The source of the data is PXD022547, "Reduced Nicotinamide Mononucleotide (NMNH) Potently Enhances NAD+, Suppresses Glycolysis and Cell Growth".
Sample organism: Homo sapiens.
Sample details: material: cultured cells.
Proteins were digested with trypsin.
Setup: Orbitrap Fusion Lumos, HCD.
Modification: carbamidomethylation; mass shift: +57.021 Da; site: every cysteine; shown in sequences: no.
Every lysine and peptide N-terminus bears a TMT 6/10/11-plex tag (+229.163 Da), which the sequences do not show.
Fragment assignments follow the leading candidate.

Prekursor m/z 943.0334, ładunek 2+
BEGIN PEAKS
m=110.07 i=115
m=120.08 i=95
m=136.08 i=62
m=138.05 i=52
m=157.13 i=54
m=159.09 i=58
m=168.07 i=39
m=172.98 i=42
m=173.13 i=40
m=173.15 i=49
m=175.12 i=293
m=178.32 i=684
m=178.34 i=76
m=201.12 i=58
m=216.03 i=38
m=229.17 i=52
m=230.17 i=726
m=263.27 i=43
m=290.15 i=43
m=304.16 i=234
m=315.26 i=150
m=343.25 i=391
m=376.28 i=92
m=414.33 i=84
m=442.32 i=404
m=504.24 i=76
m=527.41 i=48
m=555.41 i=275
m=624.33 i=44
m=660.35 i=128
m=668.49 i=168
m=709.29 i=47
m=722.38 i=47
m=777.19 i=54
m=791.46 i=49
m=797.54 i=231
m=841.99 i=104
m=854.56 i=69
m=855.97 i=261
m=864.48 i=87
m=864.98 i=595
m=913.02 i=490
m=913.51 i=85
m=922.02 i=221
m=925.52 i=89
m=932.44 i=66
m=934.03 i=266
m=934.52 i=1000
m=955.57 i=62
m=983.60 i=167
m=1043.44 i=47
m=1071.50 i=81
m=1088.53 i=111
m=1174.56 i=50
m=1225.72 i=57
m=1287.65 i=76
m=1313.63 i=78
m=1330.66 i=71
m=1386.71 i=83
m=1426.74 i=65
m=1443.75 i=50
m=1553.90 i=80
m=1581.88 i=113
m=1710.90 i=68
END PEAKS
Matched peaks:
- y1, 175.12
- whole tag, 230.17
- y2, 304.16
- a1, 315.26
- b1, 343.25
- a2, 414.33
- b2, 442.32
- y4, 504.24
- a3, 527.41
- b3, 555.41
- y5, 660.35
- b4, 668.49
- y12 2+, 722.38
- b12 2+, 791.46
- b5, 797.54
- b6, 854.56
- b13 2+, 855.97
- parent-H2O 2+, 934.03
- parent-NH3 2+, 934.52
- b7, 983.60
- y9-NH3, 1071.50
- y9, 1088.53
- b9, 1225.72
- y11-NH3, 1313.63
- y11, 1330.66
- y12-NH3, 1426.74
- y12, 1443.75
- b12, 1581.88
Top hit: LVILEGELERAEER
P(correct): 99%
Formula: C79[13C]4H142N21[15N]O27 | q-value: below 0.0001 | Source protein: Tropomyosin alpha-4 chain (TPM4, P67936) | Position in protein: 133-146 | Precursor neutral mass: 1884.052 Da